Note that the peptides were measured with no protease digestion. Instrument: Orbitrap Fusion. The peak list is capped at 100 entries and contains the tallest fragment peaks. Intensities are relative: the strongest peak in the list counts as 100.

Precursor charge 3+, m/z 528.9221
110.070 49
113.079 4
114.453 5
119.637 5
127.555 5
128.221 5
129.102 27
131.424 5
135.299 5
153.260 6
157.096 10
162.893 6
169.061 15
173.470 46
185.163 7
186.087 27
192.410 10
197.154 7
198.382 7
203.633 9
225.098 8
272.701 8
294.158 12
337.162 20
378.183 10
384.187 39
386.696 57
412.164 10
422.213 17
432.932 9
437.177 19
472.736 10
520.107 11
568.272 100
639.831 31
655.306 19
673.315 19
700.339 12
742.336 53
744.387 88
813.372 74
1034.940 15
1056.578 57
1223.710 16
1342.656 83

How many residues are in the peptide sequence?
Length: 16 residues.

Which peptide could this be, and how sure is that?
GQGHVHGVASSPSHDL
Confidence: 0.99

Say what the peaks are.
y3 = 384.19 | y5 = 568.27 | y6 = 655.31 | y7 = 742.34 | y8 = 813.37 | y13 = 1342.66 | y14 2+ = 700.34 | b2 = 186.09 | b7 = 673.32 | b7 2+ = 337.16 | b8 2+ = 386.70 | b9 2+ = 422.21 | b2-NH3 = 169.06 | b3-H2O = 225.10 | b8-NH3 2+ = 378.18 | int(GV-CO) = 129.10 | int(GV) = 157.10 | int(GHV) = 294.16 | int(PSHD) = 437.18 | H immonium = 110.07

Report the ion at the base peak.
Ion y5 is the peak at m/z 568.272: the last 5 residues (PSHDL), charge 1+.